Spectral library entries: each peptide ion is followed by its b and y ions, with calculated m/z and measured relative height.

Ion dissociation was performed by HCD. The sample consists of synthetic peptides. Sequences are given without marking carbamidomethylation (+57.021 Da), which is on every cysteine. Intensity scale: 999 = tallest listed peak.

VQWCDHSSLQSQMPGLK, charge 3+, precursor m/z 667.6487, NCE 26
<pre>
#1 147.113 | 37 <y1>
#2 228.134 | 281 <b2>
#3 414.214 | 21 <b3>
#4 414.271 | 162 <y4>
#5 444.734 | 11 <y8²⁺>
#6 545.312 | 59 <y5>
#7 621.272 | 14 <b10²⁺>
#8 656.838 | 39 <y12²⁺>
#9 673.370 | 19 <y6>
#10 714.351 | 17 <y13²⁺>
#11 760.402 | 170 <y7>
#12 794.366 | 123 <y14²⁺>
#13 887.406 | 999 <y15²⁺>
#14 951.435 | 57 <y16²⁺>
#15 1088.577 | 18 <y10>
#16 1113.478 | 41 <b9>
#17 1175.609 | 20 <y11>
</pre>

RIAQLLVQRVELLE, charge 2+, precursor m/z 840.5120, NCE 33
<pre>
#1 148.060 | 78 <y1>
#2 261.145 | 249 <y2>
#3 270.192 | 56 <b2>
#4 341.230 | 61 <b3>
#5 374.229 | 32 <y3>
#6 397.766 | 79 <b7²⁺>
#7 461.795 | 31 <b8²⁺>
#8 469.288 | 85 <b4>
#9 503.271 | 20 <y4>
#10 539.846 | 408 <b9²⁺>
#11 582.372 | 128 <b5>
#12 589.380 | 98 <b10²⁺>
#13 653.901 | 999 <b11²⁺>
#14 695.456 | 264 <b6>
#15 710.443 | 445 <b12²⁺>
#16 766.985 | 968 <b13²⁺>
#17 794.525 | 366 <b7>
#18 886.499 | 86 <y7>
#19 922.583 | 145 <b8>
#20 985.568 | 109 <y8>
#21 1098.652 | 136 <y9>
#22 1211.736 | 85 <y10>
#23 1339.794 | 50 <y11>
#24 1410.832 | 155 <y12>
#25 1523.916 | 127 <y13>
</pre>

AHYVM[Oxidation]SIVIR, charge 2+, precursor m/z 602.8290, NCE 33
<pre>
#1 175.119 | 89 <y1>
#2 209.103 | 999 <b2>
#3 288.203 | 22 <y2>
#4 372.167 | 384 <b3>
#5 387.271 | 28 <y3>
#6 471.235 | 43 <b4>
#7 500.355 | 33 <y4>
#8 567.310 | 173 <y9²⁺>
#9 587.388 | 97 <y5>
#10 618.270 | 17 <b5>
#11 705.302 | 7 <b6>
#12 734.423 | 117 <y6>
#13 833.491 | 218 <y7>
#14 996.555 | 431 <y8>
</pre>

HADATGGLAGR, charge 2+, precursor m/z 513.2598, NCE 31
<pre>
#1 175.119 | 41 <y1>
#2 209.103 | 740 <b2>
#3 232.140 | 18 <y2>
#4 303.178 | 19 <y3>
#5 324.130 | 145 <b3>
#6 395.167 | 80 <b4>
#7 397.693 | 5 <b9²⁺>
#8 416.262 | 10 <y4>
#9 473.283 | 23 <y5>
#10 496.215 | 29 <b5>
#11 530.305 | 146 <y6>
#12 553.237 | 9 <b6>
#13 610.258 | 17 <b7>
#14 631.352 | 192 <y7>
#15 702.389 | 366 <y8>
#16 723.342 | 20 <b8>
#17 794.379 | 20 <b9>
#18 817.416 | 999 <y9>
#19 851.401 | 9 <b10>
#20 888.453 | 733 <y10>
</pre>

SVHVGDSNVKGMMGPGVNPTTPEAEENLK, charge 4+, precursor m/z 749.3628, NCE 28
<pre>
#1 147.113 | 45 <y1>
#2 187.108 | 18 <b2>
#3 260.197 | 22 <y2>
#4 298.145 | 45 <b6²⁺>
#5 324.167 | 404 <b3>
#6 374.240 | 66 <y3>
#7 423.235 | 171 <b4>
#8 448.213 | 17 <b13³⁺>
#9 448.217 | 17 <b9²⁺>
#10 465.232 | 496 <y8²⁺>
#11 467.220 | 16 <b14³⁺>
#12 480.257 | 26 <b5>
#13 503.282 | 77 <y4>
#14 515.756 | 78 <y9²⁺>
#15 518.578 | 21 <b16³⁺>
#16 540.775 | 44 <b11²⁺>
#17 566.280 | 12 <y10²⁺>
#18 595.283 | 80 <b6>
#19 606.296 | 82 <b12²⁺>
#20 614.806 | 187 <y11²⁺>
#21 621.966 | 17 <b19³⁺>
#22 632.325 | 69 <y5>
#23 671.816 | 70 <b13²⁺>
#24 671.828 | 70 <y12²⁺>
#25 682.315 | 36 <b7>
#26 700.326 | 202 <b14²⁺>
#27 703.362 | 195 <y6>
#28 749.873 | 189 <y14²⁺>
#29 777.364 | 291 <b16²⁺>
#30 788.375 | 11 <b24³⁺>
#31 796.358 | 86 <b8>
#32 826.898 | 228 <b17²⁺>
#33 826.910 | 228 <y16²⁺>
#34 832.405 | 103 <y7>
#35 874.404 | 22 <b26³⁺>
#36 883.919 | 304 <b18²⁺>
#37 895.427 | 199 <b9>
#38 929.457 | 999 <y8>
#39 1023.522 | 25 <b10>
#40 1030.505 | 250 <y9>
#41 1033.493 | 28 <b21²⁺>
#42 1080.543 | 19 <b11>
#43 1131.553 | 83 <y10>
#44 1211.584 | 57 <b12>
#45 1228.606 | 177 <y11>
#46 1342.624 | 38 <b13>
#47 1342.649 | 38 <y12>
#48 1399.646 | 14 <b14>
</pre>

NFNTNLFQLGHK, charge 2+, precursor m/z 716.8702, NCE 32
<pre>
#1 147.113 | 152 <y1>
#2 262.119 | 999 <b2>
#3 284.172 | 406 <y2>
#4 341.193 | 707 <y3>
#5 365.206 | 5 <y6²⁺>
#6 376.162 | 249 <b3>
#7 421.748 | 11 <y7²⁺>
#8 454.277 | 580 <y4>
#9 477.209 | 99 <b4>
#10 478.769 | 20 <y8²⁺>
#11 529.293 | 33 <y9²⁺>
#12 582.336 | 249 <y5>
#13 586.315 | 45 <y10²⁺>
#14 643.817 | 6 <b11²⁺>
#15 659.849 | 31 <y11²⁺>
#16 704.336 | 54 <b6>
#17 729.404 | 592 <y6>
#18 842.488 | 262 <y7>
#19 851.405 | 10 <b7>
#20 956.531 | 272 <y8>
#21 1057.579 | 268 <y9>
#22 1092.547 | 9 <b9>
#23 1171.622 | 341 <y10>
#24 1286.628 | 4 <b11>
#25 1318.690 | 6 <y11>
</pre>

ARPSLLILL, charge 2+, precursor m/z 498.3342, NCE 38
<pre>
#1 132.102 | 117 <y1>
#2 228.146 | 63 <b2>
#3 245.186 | 204 <y2>
#4 319.703 | 24 <b6²⁺>
#5 376.245 | 9 <b7²⁺>
#6 412.230 | 15 <b4>
#7 525.314 | 259 <b5>
#8 638.398 | 999 <b6>
#9 751.482 | 603 <b7>
#10 864.567 | 67 <b8>
</pre>

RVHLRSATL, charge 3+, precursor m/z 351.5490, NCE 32
<pre>
#1 132.102 | 863 <y1>
#2 197.121 | 195 <b3²⁺>
#3 233.150 | 126 <y2>
#4 253.664 | 29 <b4²⁺>
#5 256.177 | 345 <b2>
#6 274.164 | 124 <y5²⁺>
#7 331.714 | 910 <b5²⁺>
#8 375.230 | 999 <b6²⁺>
#9 393.236 | 778 <b3>
#10 410.749 | 824 <b7²⁺>
#11 461.272 | 299 <b8²⁺>
#12 506.320 | 188 <b4>
#13 547.320 | 177 <y5>
#14 660.404 | 155 <y6>
#15 662.421 | 39 <b5>
</pre>